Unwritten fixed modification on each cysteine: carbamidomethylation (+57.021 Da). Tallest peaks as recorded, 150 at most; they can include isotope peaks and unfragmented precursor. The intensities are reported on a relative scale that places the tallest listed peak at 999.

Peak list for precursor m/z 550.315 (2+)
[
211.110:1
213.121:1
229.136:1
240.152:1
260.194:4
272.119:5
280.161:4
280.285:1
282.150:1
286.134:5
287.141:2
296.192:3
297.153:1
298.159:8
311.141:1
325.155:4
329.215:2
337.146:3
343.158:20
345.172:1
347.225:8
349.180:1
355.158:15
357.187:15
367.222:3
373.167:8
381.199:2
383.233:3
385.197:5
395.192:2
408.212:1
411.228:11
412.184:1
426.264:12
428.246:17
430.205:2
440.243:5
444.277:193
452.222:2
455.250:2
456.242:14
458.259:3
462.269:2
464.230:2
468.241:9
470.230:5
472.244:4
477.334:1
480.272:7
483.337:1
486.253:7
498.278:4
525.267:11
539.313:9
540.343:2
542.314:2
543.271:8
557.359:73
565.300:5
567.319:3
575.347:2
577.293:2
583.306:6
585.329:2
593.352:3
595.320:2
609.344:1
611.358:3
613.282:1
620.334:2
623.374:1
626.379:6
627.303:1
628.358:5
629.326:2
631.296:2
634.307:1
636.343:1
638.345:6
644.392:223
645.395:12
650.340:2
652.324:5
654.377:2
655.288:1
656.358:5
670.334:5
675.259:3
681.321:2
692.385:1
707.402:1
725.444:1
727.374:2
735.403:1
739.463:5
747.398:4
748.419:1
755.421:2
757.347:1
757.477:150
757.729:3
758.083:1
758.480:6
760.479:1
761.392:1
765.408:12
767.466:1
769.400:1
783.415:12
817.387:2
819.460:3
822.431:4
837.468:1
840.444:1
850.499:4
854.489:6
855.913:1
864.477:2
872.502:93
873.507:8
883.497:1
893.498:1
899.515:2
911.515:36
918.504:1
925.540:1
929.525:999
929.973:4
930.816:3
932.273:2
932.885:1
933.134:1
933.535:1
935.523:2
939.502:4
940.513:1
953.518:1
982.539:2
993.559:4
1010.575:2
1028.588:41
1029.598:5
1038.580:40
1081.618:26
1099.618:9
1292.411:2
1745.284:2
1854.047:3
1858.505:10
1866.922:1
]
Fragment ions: 260.194 is y2, 329.215 is y3-H2O, 343.158 is b4, 347.225 is y3, 373.167 is int(GN(deam)LS), 426.264 is y4-H2O, 428.246 is y8-NH3^2, 444.277 is y4, 456.242 is b5, 525.267 is b6-H2O, 543.271 is b6, 557.359 is y5, 626.379 is y6-H2O, 628.358 is a7, 638.345 is b7-H2O, 644.392 is y6, 645.395 is y6+i, 656.358 is b7, 735.403 is b8-H2O, 739.463 is y7-H2O, 757.477 is y7, 758.480 is y7+i, 822.431 is b9-H2O, 840.444 is b9, 854.489 is y8-H2O, 872.502 is y8, 873.507 is y8+i, 911.515 is y9-H2O, 929.525 is y9, 953.518 is b10, 1010.575 is y10-H2O, 1028.588 is y10, 1029.598 is y10+i
Top candidate: AVGN(deam)LSLPSLK - 99%
Modifications: deamidation on N4
Monoisotopic mass: 1098.6285 Da
Backbone bonds with an ion: 10 of 10
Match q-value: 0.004
From protein: Uncharacterized protein (PDIGIT_LOCUS11428, A0A9W4XRT3)
Neutral mass: 1098.615 Da
Residues the ladder does not order: none

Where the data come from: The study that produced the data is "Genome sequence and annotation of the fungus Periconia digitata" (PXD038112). The sample under study is from Periconia digitata. Conditions of this sample: strain: Y3 (CNCM I-4278); material: mycelium. The protease used was trypsin. Instrument | timsTOF Pro.